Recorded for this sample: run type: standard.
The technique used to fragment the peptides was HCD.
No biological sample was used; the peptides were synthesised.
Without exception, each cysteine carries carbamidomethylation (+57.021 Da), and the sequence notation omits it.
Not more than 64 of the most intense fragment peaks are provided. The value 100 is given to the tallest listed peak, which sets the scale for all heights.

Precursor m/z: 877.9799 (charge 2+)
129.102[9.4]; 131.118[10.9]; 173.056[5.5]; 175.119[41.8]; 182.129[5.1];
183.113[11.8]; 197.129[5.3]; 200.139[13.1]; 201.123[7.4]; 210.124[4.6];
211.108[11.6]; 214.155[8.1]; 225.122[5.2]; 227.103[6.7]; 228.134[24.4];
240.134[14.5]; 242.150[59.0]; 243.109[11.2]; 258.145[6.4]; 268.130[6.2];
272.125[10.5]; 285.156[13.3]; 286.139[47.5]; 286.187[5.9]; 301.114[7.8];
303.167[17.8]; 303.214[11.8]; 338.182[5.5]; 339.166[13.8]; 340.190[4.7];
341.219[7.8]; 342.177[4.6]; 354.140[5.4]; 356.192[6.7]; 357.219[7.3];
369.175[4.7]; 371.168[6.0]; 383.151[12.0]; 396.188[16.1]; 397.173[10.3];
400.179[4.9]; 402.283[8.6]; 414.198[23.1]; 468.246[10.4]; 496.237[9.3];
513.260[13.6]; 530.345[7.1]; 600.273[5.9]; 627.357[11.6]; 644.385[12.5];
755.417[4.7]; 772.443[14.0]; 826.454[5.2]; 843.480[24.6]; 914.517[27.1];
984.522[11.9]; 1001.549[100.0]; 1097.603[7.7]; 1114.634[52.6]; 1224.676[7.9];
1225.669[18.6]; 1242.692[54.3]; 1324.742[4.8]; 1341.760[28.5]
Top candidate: GDLQVQISAAQNQVKR, probability 99%
Molecular formula: C73H127N25O25 | Share of listed intensity explained: 78% | Bonds covered: 14 of 15 | Measured neutral mass: 1753.945 Da
Peak assignments: y1 (175.119) | y2 (303.214) | y3 (402.283) | y4 (530.345) | y5 (644.385) | y6 (772.443) | y7 (843.480) | y8 (914.517) | y9 (1001.549) | y10 (1114.634) | y11 (1242.692) | y12 (1341.760) | b2 (173.056) | b3 (286.139) | b4 (414.198) | y2-NH3 (286.187) | y5-NH3 (627.357) | y6-NH3 (755.417) | y7-NH3 (826.454) | y9-NH3 (984.522) | y10-NH3 (1097.603) | y11-H2O (1224.676) | y11-NH3 (1225.669) | y12-NH3 (1324.742) | b3-H2O (268.130) | b4-H2O (396.188) | b4-NH3 (397.173) | b5-NH3 (496.237) | a3 (258.145) | internal IS-H2O (183.113) | internal QV-CO (200.139) | internal IS (201.123) | internal LQ-CO (214.155) | internal QV (228.134) | internal LQ (242.150) | internal QN (243.109) | internal LQV (341.219) | internal NQV (342.177) | internal QVQ (356.192) | internal QNQ (371.168)